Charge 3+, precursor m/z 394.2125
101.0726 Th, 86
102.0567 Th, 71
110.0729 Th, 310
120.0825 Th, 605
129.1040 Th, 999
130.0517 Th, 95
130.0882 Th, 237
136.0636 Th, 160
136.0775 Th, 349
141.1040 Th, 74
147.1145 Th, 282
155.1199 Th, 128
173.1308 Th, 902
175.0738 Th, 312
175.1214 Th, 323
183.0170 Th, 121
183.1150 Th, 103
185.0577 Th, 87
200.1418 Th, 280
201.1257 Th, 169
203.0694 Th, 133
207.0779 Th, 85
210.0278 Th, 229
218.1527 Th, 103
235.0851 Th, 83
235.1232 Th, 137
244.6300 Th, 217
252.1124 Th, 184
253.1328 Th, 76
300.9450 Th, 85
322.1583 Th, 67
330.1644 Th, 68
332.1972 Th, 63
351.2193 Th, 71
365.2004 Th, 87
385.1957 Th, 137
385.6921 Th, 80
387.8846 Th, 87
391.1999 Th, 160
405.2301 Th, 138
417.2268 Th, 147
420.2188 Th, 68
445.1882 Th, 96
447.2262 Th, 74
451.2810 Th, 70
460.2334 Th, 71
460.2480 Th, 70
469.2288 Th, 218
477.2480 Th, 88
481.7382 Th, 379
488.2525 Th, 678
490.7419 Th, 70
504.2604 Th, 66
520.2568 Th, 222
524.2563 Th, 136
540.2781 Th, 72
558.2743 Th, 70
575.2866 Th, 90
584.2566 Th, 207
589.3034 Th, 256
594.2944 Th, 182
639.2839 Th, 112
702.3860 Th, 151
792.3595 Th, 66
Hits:
  NINHITPTDR (0.99)
Error: +13.6 ppm
Backbone bonds with an ion: 6 of 9
Precursor neutral mass: 1179.616 Da
Assigned peaks:
m/z 110.0729: immonium H
m/z 175.1214: y1
m/z 200.1418: a2
m/z 244.6300: y4(2+)
m/z 365.2004: internal INH
m/z 391.1999: y3
m/z 477.2480: y8(2+)
m/z 488.2525: y4
m/z 589.3034: y5
m/z 702.3860: y6

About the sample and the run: Proteins were proteolysed with trypsin. Instrument and fragmentation method: Q Exactive HF-X, HCD.